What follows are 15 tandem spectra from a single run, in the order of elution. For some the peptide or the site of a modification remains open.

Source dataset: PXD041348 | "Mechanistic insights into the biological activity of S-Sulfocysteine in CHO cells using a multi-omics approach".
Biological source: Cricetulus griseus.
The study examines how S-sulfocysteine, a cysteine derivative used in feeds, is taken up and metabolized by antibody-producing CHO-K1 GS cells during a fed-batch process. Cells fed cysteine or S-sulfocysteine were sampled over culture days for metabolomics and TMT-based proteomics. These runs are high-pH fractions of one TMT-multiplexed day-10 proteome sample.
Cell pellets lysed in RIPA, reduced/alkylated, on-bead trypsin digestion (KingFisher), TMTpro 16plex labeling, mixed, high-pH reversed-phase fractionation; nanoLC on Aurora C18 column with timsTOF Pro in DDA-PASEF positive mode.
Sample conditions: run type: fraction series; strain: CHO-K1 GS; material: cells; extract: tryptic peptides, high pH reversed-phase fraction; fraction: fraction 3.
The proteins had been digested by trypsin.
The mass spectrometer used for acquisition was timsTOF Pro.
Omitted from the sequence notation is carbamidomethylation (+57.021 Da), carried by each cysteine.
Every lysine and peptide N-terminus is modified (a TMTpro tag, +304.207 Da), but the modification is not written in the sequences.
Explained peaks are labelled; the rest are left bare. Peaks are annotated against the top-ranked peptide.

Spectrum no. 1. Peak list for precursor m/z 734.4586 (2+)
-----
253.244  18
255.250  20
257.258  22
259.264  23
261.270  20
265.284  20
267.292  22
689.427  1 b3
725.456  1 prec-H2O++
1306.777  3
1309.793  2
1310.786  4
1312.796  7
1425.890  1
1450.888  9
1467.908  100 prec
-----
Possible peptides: {"RVESQLK": "toss-up, 60%"}

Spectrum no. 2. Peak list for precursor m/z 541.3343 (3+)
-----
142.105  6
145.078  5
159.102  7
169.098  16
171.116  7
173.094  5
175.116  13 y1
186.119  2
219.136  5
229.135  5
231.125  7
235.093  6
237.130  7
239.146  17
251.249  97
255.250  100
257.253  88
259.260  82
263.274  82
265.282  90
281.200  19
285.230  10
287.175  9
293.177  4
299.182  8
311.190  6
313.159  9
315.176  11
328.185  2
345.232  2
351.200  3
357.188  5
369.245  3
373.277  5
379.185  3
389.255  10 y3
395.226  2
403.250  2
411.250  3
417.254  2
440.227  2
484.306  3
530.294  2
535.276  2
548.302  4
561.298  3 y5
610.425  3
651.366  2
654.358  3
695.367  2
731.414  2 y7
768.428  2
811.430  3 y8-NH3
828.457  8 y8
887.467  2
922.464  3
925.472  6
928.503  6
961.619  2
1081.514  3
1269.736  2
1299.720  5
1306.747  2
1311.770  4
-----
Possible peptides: {"GKPAVGDTLR": "very likely, 90%"}
Molecular formula: C59[13C]14H126N16[15N]4O20; Bond coverage: 5 of 9; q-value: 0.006

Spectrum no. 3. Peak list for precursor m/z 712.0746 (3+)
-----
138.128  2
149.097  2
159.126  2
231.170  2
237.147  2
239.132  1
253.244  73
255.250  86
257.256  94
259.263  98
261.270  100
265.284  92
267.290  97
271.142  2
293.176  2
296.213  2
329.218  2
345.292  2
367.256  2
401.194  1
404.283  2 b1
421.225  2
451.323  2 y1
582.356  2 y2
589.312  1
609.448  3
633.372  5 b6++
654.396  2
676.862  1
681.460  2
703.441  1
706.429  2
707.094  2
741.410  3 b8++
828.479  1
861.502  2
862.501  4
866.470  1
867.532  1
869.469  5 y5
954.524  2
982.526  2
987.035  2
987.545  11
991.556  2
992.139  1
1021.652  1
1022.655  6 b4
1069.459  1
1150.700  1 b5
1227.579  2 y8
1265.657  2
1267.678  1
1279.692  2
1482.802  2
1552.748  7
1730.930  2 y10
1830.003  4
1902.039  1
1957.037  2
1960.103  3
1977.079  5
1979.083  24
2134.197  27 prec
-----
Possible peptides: {"VKADQDSEAMK": "very likely, 90%"}
Molecular formula: C73[13C]21H159N17[15N]6O29S; Bond coverage: 8 of 10; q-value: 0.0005

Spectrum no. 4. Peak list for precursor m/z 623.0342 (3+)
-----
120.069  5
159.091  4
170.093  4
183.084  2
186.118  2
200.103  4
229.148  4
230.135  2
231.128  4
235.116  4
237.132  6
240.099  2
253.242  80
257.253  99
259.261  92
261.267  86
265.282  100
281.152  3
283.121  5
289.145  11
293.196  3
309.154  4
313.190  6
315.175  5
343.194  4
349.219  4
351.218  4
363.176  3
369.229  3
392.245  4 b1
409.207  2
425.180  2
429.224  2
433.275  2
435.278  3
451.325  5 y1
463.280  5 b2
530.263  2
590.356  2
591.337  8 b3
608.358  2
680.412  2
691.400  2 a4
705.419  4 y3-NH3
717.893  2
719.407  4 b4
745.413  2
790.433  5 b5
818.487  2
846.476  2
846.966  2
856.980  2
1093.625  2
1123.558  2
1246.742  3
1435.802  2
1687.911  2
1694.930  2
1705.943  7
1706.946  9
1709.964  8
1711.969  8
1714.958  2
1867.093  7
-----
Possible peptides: {"SAQQALELDRK": "very likely, 90%"}
Molecular formula: C68[13C]14H141N19[15N]4O25; Bond coverage: 6 of 10; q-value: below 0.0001

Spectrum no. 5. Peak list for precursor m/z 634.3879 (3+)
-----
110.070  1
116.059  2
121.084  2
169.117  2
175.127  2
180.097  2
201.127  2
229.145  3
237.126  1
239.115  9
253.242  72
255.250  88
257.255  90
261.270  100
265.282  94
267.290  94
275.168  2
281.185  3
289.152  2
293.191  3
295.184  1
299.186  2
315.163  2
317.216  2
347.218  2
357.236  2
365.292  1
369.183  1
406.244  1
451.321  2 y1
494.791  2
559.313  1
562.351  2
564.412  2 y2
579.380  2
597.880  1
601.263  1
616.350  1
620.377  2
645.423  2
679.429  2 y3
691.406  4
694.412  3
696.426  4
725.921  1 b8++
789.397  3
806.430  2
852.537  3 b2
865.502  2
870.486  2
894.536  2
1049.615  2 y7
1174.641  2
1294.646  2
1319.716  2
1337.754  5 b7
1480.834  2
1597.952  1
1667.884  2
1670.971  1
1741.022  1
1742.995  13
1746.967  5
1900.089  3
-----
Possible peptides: {"KDPSSVDIK": "very likely, 90%"}
Molecular formula: C66[13C]21H148N14[15N]6O25; Bond coverage: 4 of 8; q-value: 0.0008

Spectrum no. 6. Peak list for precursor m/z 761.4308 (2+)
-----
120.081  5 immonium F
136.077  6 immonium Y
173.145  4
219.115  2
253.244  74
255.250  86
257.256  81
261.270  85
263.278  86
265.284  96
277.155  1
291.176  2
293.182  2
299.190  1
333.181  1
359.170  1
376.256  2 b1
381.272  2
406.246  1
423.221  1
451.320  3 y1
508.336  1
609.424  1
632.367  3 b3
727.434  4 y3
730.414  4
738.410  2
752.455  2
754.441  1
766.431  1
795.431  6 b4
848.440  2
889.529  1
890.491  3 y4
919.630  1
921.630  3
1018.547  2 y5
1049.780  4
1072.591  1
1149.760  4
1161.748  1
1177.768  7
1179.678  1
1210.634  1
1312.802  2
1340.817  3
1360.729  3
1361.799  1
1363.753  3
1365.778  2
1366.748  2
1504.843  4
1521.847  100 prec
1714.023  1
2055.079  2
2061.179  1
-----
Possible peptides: {"AQQYFEK": "very likely, 90%"}
Molecular formula: C58[13C]14H110N12[15N]4O19; Bond coverage: 5 of 6; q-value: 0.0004

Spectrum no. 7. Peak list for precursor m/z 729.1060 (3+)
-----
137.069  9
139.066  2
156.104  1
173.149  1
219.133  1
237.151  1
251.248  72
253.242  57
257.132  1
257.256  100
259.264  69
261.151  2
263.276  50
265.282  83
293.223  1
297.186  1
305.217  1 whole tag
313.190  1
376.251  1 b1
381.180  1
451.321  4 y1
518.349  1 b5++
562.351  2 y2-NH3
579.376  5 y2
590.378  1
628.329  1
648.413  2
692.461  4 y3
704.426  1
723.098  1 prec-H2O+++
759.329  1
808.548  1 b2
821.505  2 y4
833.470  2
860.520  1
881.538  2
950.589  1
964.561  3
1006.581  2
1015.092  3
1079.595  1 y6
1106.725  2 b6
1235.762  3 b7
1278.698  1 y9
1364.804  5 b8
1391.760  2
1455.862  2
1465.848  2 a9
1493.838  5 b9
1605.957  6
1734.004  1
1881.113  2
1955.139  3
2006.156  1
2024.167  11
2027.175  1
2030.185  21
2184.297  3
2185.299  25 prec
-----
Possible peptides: {"AKVGAAEEELQK": "very likely, 90%"}
Molecular formula: C78[13C]21H168N18[15N]6O29; Bond coverage: 10 of 11; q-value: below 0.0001

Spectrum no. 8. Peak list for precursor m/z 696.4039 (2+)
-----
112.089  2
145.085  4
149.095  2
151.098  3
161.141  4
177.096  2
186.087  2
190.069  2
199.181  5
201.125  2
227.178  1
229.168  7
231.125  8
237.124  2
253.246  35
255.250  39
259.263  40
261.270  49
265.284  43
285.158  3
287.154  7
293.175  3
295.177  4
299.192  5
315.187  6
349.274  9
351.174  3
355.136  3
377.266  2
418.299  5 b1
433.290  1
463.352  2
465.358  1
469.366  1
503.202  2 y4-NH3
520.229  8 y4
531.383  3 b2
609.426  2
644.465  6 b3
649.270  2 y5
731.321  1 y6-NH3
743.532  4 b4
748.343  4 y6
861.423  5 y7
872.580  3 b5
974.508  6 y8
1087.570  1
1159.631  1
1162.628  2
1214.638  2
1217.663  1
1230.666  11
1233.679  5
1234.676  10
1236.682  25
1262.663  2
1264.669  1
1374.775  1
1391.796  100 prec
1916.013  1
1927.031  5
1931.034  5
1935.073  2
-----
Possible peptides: {"LIIVEGCQR": "very likely, 90%"}
Molecular formula: C54[13C]7H107N15[15N]2O17S; Bond coverage: 5 of 8; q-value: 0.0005

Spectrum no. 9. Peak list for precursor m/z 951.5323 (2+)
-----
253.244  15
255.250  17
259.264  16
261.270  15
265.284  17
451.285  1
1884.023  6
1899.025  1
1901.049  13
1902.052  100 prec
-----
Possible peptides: {"FSASGELGNGNIK": "toss-up, 60%"}

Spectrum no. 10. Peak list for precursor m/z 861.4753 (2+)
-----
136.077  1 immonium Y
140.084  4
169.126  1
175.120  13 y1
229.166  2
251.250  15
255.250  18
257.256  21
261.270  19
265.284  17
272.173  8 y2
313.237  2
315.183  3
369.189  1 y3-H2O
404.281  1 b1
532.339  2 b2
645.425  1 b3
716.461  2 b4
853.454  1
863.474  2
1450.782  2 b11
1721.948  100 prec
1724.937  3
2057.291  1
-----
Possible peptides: {"VQIALAQYSGDPR": "very likely, 90%"}
Molecular formula: C70[13C]7H125N19[15N]2O23; Bond coverage: 6 of 12; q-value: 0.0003

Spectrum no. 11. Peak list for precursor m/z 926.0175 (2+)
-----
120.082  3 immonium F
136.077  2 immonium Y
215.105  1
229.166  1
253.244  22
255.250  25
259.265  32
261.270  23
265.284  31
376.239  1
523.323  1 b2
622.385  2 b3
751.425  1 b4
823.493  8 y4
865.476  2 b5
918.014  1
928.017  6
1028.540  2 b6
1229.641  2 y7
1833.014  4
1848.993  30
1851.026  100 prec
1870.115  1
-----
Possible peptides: {"AFVENYPQFK": "very likely, 90%"}
Molecular formula: C76[13C]14H133N15[15N]4O22; Bond coverage: 5 of 9; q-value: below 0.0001

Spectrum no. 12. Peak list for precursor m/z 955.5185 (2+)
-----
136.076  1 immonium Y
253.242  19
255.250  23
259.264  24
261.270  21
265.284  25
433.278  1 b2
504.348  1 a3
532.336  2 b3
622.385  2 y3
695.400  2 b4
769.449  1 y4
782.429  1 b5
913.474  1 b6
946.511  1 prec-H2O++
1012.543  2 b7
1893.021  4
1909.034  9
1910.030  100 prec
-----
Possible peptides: {"GAVYSMVEFNGK": "very likely, 90%"}
Molecular formula: C74[13C]14H138N16[15N]4O24S; Bond coverage: 8 of 11; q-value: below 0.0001

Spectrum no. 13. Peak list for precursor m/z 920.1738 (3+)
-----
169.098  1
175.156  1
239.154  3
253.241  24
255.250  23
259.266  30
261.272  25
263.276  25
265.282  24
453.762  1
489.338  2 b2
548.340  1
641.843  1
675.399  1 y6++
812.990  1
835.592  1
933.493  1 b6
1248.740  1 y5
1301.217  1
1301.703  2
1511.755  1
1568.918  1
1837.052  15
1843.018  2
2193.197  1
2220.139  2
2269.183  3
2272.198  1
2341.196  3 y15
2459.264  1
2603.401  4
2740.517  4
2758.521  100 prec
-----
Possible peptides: {"IAPSEMFLSETDKYSK": "very likely, 90%"}
Molecular formula: C106[13C]21H203N21[15N]6O37S; Bond coverage: 5 of 15; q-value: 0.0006

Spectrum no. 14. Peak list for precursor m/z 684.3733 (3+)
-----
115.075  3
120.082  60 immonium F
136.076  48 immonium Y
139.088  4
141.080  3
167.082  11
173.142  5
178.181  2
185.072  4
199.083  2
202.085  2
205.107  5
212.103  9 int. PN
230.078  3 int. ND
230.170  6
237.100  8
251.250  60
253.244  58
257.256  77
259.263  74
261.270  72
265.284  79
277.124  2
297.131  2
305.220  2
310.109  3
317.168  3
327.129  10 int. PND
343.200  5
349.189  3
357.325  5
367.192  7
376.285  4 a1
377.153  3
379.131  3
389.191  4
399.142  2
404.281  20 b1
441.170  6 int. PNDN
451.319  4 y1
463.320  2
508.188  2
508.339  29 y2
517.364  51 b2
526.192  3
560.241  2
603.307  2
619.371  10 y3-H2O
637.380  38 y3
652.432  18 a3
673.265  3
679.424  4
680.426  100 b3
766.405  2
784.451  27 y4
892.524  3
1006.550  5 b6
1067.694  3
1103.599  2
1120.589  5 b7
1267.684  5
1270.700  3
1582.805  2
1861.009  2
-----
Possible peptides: {"VLYPNDNFFEGK": "near certain, 99%"}
Molecular formula: C84[13C]14H145N17[15N]4O26; Bond coverage: 9 of 11; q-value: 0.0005

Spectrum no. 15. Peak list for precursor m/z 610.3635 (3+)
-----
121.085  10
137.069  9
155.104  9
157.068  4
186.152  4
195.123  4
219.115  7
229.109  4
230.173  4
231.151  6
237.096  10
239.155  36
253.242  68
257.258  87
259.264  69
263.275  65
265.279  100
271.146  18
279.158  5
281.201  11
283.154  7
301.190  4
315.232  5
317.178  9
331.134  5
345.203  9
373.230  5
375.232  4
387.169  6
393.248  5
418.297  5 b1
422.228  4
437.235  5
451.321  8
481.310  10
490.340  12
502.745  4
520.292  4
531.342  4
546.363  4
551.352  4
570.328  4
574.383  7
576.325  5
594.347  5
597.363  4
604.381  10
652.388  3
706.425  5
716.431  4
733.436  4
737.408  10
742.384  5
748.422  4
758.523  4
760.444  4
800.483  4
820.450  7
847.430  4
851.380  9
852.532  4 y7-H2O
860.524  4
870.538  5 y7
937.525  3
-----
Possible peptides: {"LAQQDVEILLNLR": "toss-up, 60%"}